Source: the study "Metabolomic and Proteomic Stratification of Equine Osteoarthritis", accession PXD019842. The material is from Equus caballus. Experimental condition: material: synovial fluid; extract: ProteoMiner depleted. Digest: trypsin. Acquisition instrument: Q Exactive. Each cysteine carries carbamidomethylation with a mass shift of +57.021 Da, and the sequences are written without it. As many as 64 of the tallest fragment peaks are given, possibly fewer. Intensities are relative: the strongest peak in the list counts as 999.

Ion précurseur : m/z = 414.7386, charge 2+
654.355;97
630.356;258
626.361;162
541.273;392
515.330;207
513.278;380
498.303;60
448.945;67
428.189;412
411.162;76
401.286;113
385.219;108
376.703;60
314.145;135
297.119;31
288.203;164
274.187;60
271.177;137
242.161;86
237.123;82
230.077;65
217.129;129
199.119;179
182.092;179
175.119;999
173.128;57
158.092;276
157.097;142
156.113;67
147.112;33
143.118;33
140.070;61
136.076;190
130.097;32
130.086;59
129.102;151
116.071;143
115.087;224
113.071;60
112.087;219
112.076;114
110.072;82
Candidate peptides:
1) QNANLLR (confidence 0.80)
2) none of these (confidence 0.20)
Precursor neutral mass: 827.463 Da
Assigned peaks:
654.355;97 [b6]
630.356;258 [unassigned]
626.361;162 [a6]
541.273;392 [b5]
515.330;207 [y4]
513.278;380 [a5]
498.303;60 [y4-NH3]
448.945;67 [unassigned]
428.189;412 [b4]
411.162;76 [b4-NH3]
401.286;113 [y3]
385.219;108 [unassigned]
376.703;60 [unassigned]
314.145;135 [b3]
297.119;31 [b3-NH3]
288.203;164 [y2]
274.187;60 [unassigned]
271.177;137 [y2-NH3]
242.161;86 [unassigned]
237.123;82 [unassigned]
230.077;65 [unassigned]
217.129;129 [unassigned]
199.119;179 [unassigned]
182.092;179 [unassigned]
175.119;999 [y1]
173.128;57 [unassigned]
158.092;276 [y1-NH3]
157.097;142 [unassigned]
156.113;67 [unassigned]
147.112;33 [unassigned]
143.118;33 [unassigned]
140.070;61 [unassigned]
136.076;190 [unassigned]
130.097;32 [unassigned]
130.086;59 [unassigned]
129.102;151 [unassigned]
116.071;143 [unassigned]
115.087;224 [unassigned]
113.071;60 [unassigned]
112.087;219 [imm. R-NH3]
112.076;114 [unassigned]
110.072;82 [unassigned]